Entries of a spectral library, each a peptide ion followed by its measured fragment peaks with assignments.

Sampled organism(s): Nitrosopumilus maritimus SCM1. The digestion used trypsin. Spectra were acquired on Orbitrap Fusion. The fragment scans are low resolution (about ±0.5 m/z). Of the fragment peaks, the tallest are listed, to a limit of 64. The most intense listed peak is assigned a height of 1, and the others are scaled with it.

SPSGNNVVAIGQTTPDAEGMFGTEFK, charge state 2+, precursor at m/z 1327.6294
- 294.2 <0.11> = y2
- 443.2 <0.11> = b5
- 472.2 <0.09>
- 522.3 <0.09>
- 524.2 <0.10> = y4
- 540.3 <0.31> = b6-NH3
- 552.3 <0.11>
- 557.2 <0.18> = b6
- 569.4 <0.24>
- 581.3 <0.36> = y5
- 611.3 <0.17>
- 621.3 <0.09>
- 622.3 <0.15>
- 628.3 <0.25> = a7
- 638.3 <0.16> = b7-H2O
- 639.3 <0.58> = b7-NH3
- 640.3 <0.14> = b7-NH3 isotope
- 651.3 <0.14>
- 656.4 <0.54> = b7
- 657.3 <0.17> = b7 isotope
- 668.3 <0.13>
- 710.4 <0.15> = y6-H2O
- 720.4 <0.13>
- 721.3 <0.18>
- 722.4 <0.10>
- 727.4 <0.14> = a8
- 728.4 <0.26> = y6
- 737.4 <0.09> = b8-H2O
- 738.4 <0.22> = b8-NH3
- 739.4 <0.19>
- 755.4 <0.60> = b8
- 756.4 <0.17> = b8 isotope
- 808.4 <0.13> = b9-H2O
- 809.4 <0.31> = b9-NH3
- 826.5 <0.42> = b9
- 827.4 <0.10> = b9 isotope
- 911.6 <0.11> = a10
- 916.5 <0.49> = y8
- 917.5 <0.19> = y8 isotope
- 921.5 <0.14> = b10-H2O
- 922.5 <0.29> = b10-NH3
- 939.5 <0.54> = b10
- 940.6 <0.19> = b10 isotope
- 1045.6 <0.12> = y9
- 1116.5 <0.30> = y10
- 1117.6 <0.15> = y10 isotope
- 1309.7 <0.10> = b14-NH3
- 1319.6 <0.15>
- 1329.6 <0.52>
- 1330.6 <0.12>
- 1429.7 <0.26> = y13
- 1430.7 <0.13> = y13 isotope
- 1530.8 <0.35> = y14
- 1531.7 <0.19> = y14 isotope
- 1715.8 <1.00> = y16
- 1716.8 <0.81> = y16 isotope
- 1717.8 <0.17>
- 1828.9 <0.23> = y17
- 1829.8 <0.15> = y17 isotope
- 1899.9 <0.31> = y18
- 1900.9 <0.25> = y18 isotope
- 1901.9 <0.14>
- 1999.0 <0.17> = y19
- 1999.9 <0.14> = y19 isotope
Match confidence: almost certain, 99%

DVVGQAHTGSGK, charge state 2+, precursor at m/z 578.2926
- 110.1 <0.17> = Imm-H
- 122.1 <0.12>
- 129.1 <0.41> = y1-H2O
- 130.1 <0.16>
- 143.0 <0.16>
- 183.2 <0.11>
- 187.1 <0.70> = a2
- 215.0 <0.61> = b2
- 217.2 <0.12>
- 226.2 <0.12>
- 239.1 <0.14>
- 251.1 <0.12>
- 269.3 <0.13>
- 276.2 <0.11>
- 285.1 <0.14>
- 291.2 <0.16> = y3
- 313.4 <0.12>
- 315.2 <0.14>
- 340.2 <0.14>
- 395.3 <0.13>
- 412.7 <0.12>
- 421.9 <0.42> = y9(2+)
- 449.2 <0.36> = y5
- 462.3 <0.22>
- 462.7 <0.14>
- 465.3 <0.11>
- 471.3 <1.00> = y10(2+) or a5
- 471.8 <0.50>
- 481.1 <0.12> = b5-H2O
- 508.3 <0.12>
- 509.1 <0.15>
- 518.5 <0.12>
- 545.7 <0.12>
- 548.3 <0.21>
- 548.9 <0.23>
- 556.4 <0.12>
- 563.1 <0.19>
- 566.2 <0.17>
- 568.3 <0.15>
- 569.8 <0.18>
- 572.5 <0.18>
- 573.0 <0.38>
- 586.3 <0.23> = y6
- 591.3 <0.19>
- 601.9 <0.14>
- 651.6 <0.12>
- 654.3 <0.12>
- 657.3 <0.21> = y7
- 679.3 <0.12>
- 700.0 <0.16>
- 709.2 <0.14>
- 736.3 <0.11>
- 742.4 <0.21>
- 744.4 <0.15>
- 750.3 <0.11>
- 767.3 <0.13>
- 768.5 <0.11>
- 782.5 <0.12>
- 842.5 <0.98> = y9
- 842.8 <0.17>
- 843.3 <0.37>
- 924.4 <0.11> = y10-NH3 or a10
- 941.5 <0.55> = y10
- 942.6 <0.22> = y10 isotope
Match confidence: almost certain, 99%

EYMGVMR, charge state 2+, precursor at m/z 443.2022
- 99.2 <0.05>
- 102.1 <0.03> = a1
- 104.2 <0.37> = Imm-M
- 105.1 <0.02>
- 120.2 <0.07>
- 129.1 <0.06>
- 130.2 <0.02>
- 136.1 <0.81> = Imm-Y
- 137.1 <0.05>
- 147.2 <0.03>
- 157.1 <0.02>
- 158.2 <0.04> = y1-NH3
- 159.2 <0.03>
- 174.1 <0.03>
- 175.2 <0.31> = y1
- 189.1 <0.03>
- 201.2 <0.03>
- 202.2 <0.05>
- 219.2 <0.03>
- 220.1 <0.03>
- 221.2 <0.03>
- 244.3 <0.03>
- 247.2 <0.28>
- 248.2 <0.04>
- 249.2 <0.44>
- 250.2 <0.07>
- 265.2 <0.38> = a2
- 266.2 <0.05>
- 267.2 <0.02>
- 269.2 <0.02>
- 273.2 <0.03>
- 275.1 <0.05> = b2-H2O
- 277.2 <0.08>
- 287.2 <0.03>
- 288.3 <0.07> = y2-H2O
- 289.2 <0.12> = y2-NH3
- 293.2 <0.06> = b2
- 297.3 <0.02>
- 306.3 <0.22> = y2
- 307.2 <0.03>
- 405.3 <0.10> = y3
- 406.2 <0.12> = b3-H2O
- 407.3 <0.03> = b3-H2O isotope
- 434.3 <0.05>
- 435.3 <0.02>
- 445.3 <0.04> = y4-NH3
- 451.3 <0.05>
- 462.3 <0.86> = y4
- 463.3 <0.24> = y4 isotope
- 552.3 <0.06> = a5
- 553.3 <0.03>
- 565.4 <0.03>
- 576.4 <0.03> = y5-NH3
- 591.4 <0.09>
- 592.4 <0.06>
- 593.4 <0.56> = y5
- 594.4 <0.17> = y5 isotope
- 609.4 <1.00>
- 610.4 <0.35>
- 754.4 <0.03>
- 755.4 <0.03>
- 756.4 <0.06> = y6
- 772.4 <0.41>
- 773.4 <0.17>
Match confidence: almost certain, 99%

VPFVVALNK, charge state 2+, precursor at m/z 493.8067
- 110.1 <0.14>
- 120.1 <0.40> = Imm-F
- 129.1 <0.36> = y1-H2O
- 130.1 <0.11>
- 136.1 <0.09>
- 143.2 <0.11>
- 147.1 <0.14> = y1
- 156.1 <0.08>
- 169.1 <0.24> = a2
- 173.1 <0.09>
- 175.2 <0.11>
- 185.2 <0.35>
- 186.2 <0.10>
- 187.1 <0.08>
- 197.2 <0.17> = b2
- 199.2 <0.14>
- 201.2 <0.10>
- 213.1 <0.14>
- 215.2 <0.19>
- 217.2 <0.40>
- 219.2 <0.11>
- 226.2 <0.13>
- 227.2 <0.09>
- 243.2 <0.10> = y2-H2O
- 244.2 <0.08>
- 245.2 <0.39>
- 261.2 <0.20> = y2
- 288.2 <0.12>
- 302.2 <0.09>
- 344.3 <0.28> = b3
- 374.3 <0.11> = y3
- 413.1 <0.08>
- 415.3 <0.14>
- 417.3 <0.15>
- 427.3 <0.19>
- 427.9 <0.09>
- 433.3 <0.12>
- 443.4 <0.17> = b4
- 444.3 <1.00> = y8(2+)
- 444.8 <0.65>
- 445.3 <0.21> = y4
- 451.4 <0.10>
- 514.3 <0.11>
- 544.4 <0.46> = y5
- 545.4 <0.14> = y5 isotope
- 562.4 <0.09>
- 603.4 <0.21>
- 625.4 <0.12>
- 627.4 <0.10>
- 634.3 <0.17>
- 634.8 <0.09>
- 643.5 <0.61> = y6
- 644.5 <0.24> = y6 isotope
- 676.4 <0.08>
- 676.9 <0.11>
- 691.4 <0.08>
- 709.4 <0.13>
- 716.5 <0.25>
- 761.4 <0.12>
- 790.5 <0.49> = y7
- 791.5 <0.27> = y7 isotope
- 853.5 <0.16>
- 887.6 <0.17> = y8
- 888.6 <0.12> = y8 isotope
Match confidence: almost certain, 99%

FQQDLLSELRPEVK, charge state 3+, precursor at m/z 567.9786
- 136.1 <0.53>
- 147.1 <0.38> = y1
- 165.1 <0.85>
- 187.1 <0.27>
- 199.2 <0.37>
- 219.1 <0.27>
- 227.2 <0.35>
- 244.1 <0.25>
- 246.2 <0.41> = y2
- 259.1 <0.31>
- 275.2 <0.18>
- 276.2 <0.64> = b2
- 277.2 <0.18>
- 357.2 <0.39>
- 442.7 <0.66>
- 443.3 <0.32>
- 458.7 <0.17>
- 468.3 <0.24>
- 472.3 <0.27> = y4
- 479.3 <0.20> = y8(2+)
- 479.8 <0.17>
- 489.3 <0.42>
- 513.0 <0.18>
- 513.3 <0.25>
- 516.3 <0.58>
- 516.7 <0.33>
- 517.2 <0.17>
- 535.8 <0.34> = y9(2+)
- 536.4 <0.24>
- 562.5 <0.20>
- 572.8 <0.25>
- 592.4 <0.22> = y10(2+)
- 592.9 <0.18>
- 600.9 <0.49>
- 601.4 <0.30>
- 602.4 <0.17>
- 628.4 <0.18> = y5
- 649.9 <0.33> = y11(2+)
- 650.4 <0.30>
- 659.4 <0.41>
- 682.4 <0.30>
- 705.0 <0.41>
- 705.4 <0.88>
- 705.9 <0.39>
- 706.3 <0.21>
- 713.9 <1.00> = y12(2+)
- 714.5 <0.91>
- 714.9 <0.21>
- 741.5 <0.25> = y6
- 756.4 <0.20>
- 769.0 <0.18>
- 769.5 <0.68>
- 769.9 <0.50>
- 770.3 <0.19>
- 774.4 <0.39>
- 793.9 <0.20>
- 870.4 <0.21> = y7
- 884.4 <0.23>
- 889.5 <0.28>
- 957.6 <0.70> = y8
- 958.6 <0.51> = y8 isotope
- 1032.6 <0.17>
- 1070.7 <0.25> = y9
- 1144.7 <0.17>
Match confidence: almost certain, 99%

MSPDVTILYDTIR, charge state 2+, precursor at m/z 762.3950
- 146.1 <0.04>
- 175.1 <0.05> = y1
- 185.0 <0.07>
- 191.0 <0.12> = a2
- 199.2 <0.09>
- 200.2 <0.04>
- 213.1 <0.44>
- 219.0 <0.10> = b2
- 227.1 <0.09>
- 229.1 <0.05>
- 284.2 <0.08>
- 298.1 <0.04> = b3-H2O
- 300.1 <0.09>
- 312.2 <0.36>
- 356.0 <0.04>
- 371.2 <0.05>
- 389.2 <0.11> = y3
- 395.2 <0.16>
- 399.2 <0.09>
- 409.2 <0.04>
- 413.2 <0.16> = b4-H2O
- 414.2 <0.05>
- 431.2 <0.04> = b4
- 498.3 <0.09>
- 504.2 <0.18> = y4
- 508.3 <0.15>
- 509.3 <0.04>
- 512.3 <0.05> = b5-H2O
- 526.3 <0.16>
- 530.3 <0.04> = b5
- 553.3 <0.04>
- 573.3 <0.07>
- 585.2 <0.05>
- 613.5 <0.06>
- 639.5 <0.09>
- 644.4 <0.05> = y11-H2O(2+)
- 645.0 <0.04>
- 653.4 <0.32> = y11(2+)
- 653.9 <0.22>
- 667.4 <0.44> = y5
- 668.4 <0.12> = y5 isotope
- 697.4 <0.07>
- 726.4 <0.05> = b7-H2O
- 753.4 <0.05> = prec-H2O(2+)
- 780.5 <0.95> = y6
- 781.0 <0.05>
- 781.5 <0.23>
- 825.9 <0.04>
- 893.6 <0.45> = y7
- 894.5 <0.19> = y7 isotope
- 955.5 <0.05>
- 961.6 <0.07>
- 962.5 <0.07>
- 994.6 <1.00> = y8
- 995.1 <0.05>
- 995.6 <0.43>
- 1074.6 <0.04>
- 1093.6 <0.25> = y9
- 1094.7 <0.20> = y9 isotope
- 1102.6 <0.04>
- 1208.7 <0.28> = y10
- 1209.7 <0.15> = y10 isotope
- 1305.8 <0.30> = y11
- 1306.7 <0.16> = y11 isotope
Match confidence: almost certain, 99%